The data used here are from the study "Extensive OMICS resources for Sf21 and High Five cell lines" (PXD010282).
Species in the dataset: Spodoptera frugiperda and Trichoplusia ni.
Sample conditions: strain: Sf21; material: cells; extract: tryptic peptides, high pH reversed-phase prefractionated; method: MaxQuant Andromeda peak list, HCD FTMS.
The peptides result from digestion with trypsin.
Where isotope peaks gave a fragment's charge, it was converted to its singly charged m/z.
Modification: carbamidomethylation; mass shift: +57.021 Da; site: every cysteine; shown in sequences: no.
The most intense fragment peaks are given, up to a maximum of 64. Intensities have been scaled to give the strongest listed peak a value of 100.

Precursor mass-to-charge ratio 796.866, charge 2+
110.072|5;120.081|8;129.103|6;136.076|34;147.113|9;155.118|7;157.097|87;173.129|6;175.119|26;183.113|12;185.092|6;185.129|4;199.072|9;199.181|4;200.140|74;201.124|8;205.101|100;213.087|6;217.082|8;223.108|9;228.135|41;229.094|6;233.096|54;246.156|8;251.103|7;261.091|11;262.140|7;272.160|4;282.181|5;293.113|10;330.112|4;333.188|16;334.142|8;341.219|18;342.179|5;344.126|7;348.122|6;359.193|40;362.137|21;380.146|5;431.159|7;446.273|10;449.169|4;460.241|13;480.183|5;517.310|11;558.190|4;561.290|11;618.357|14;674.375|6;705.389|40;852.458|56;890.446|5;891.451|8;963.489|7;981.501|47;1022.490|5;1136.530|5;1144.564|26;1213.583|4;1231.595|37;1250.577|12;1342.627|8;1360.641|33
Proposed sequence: TMESYEFSTALSAR 60% or TMESYEFSTAISAR 40%
The I/L forms fit the peaks equally well.
Observed mass: 1591.717 Da
Labelled peaks under the best match:
175.119	y1
246.156	y2
333.188	y3
446.273	y4
517.310	y5
618.357	y6
705.389	y7
852.458	y8
981.501	y9
1144.564	y10
1231.595	y11
1360.641	y12
233.096	b2
362.137	b3
449.169	b4
963.489	y9-H2O
1213.583	y11-H2O
1342.627	y12-H2O
344.126	b3-H2O
431.159	b4-H2O
205.101	a2
334.142	a3
173.129	internal-LS-CO
183.113	internal-LS-H2O
185.129	internal-AL
199.072	internal-ES-H2O
201.124	internal-LS
217.082	internal-ES
223.108	internal-SY-CO
251.103	internal-SY
261.091	internal-ME
272.160	internal-ALS
293.113	internal-YE
330.112	internal-MES-H2O
348.122	internal-MES
380.146	internal-ESY
120.081	imm(F)
136.076	imm(Y)